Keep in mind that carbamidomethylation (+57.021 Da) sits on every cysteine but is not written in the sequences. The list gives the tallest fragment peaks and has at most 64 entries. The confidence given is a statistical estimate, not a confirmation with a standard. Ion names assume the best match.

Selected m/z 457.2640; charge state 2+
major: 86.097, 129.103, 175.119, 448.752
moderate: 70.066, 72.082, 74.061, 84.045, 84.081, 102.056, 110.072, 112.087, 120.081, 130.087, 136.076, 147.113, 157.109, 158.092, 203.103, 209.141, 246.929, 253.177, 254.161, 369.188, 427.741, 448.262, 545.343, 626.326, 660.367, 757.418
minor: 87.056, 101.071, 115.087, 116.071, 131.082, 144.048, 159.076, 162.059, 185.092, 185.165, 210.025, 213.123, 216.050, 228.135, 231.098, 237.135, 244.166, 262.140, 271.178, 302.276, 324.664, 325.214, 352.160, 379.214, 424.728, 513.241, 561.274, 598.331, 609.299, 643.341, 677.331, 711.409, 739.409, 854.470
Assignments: imm(P) 70.066 | imm(L/I) 86.097 | imm(R-NH3) 112.087 | y1-H2O 157.109 | y1-NH3 158.092 | y1 175.119 | b2-NH3 237.135 | b2 254.161 | y2-NH3 271.178 | b3-NH3 352.160 | b3 369.188 | y7 2+ 379.214 | parent-H2O 2+ 448.262 | parent-NH3 2+ 448.752 | b5 513.241 | y5 545.343 | a6 598.331 | b6-NH3 609.299 | b6 626.326 | y6-NH3 643.341 | y6 660.367 | b7 739.409 | y7 757.418
Top hit: RPDGSLIR - confident, 99%
Modifications: none
Precursor mass error: -0.7 ppm
Share of listed intensity explained: 55%
Backbone bonds with an ion: 6 of 7
Residues the ladder does not order: G4-S5

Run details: Cleavage enzyme: trypsin. Instrument: Q Exactive HF-X, HCD.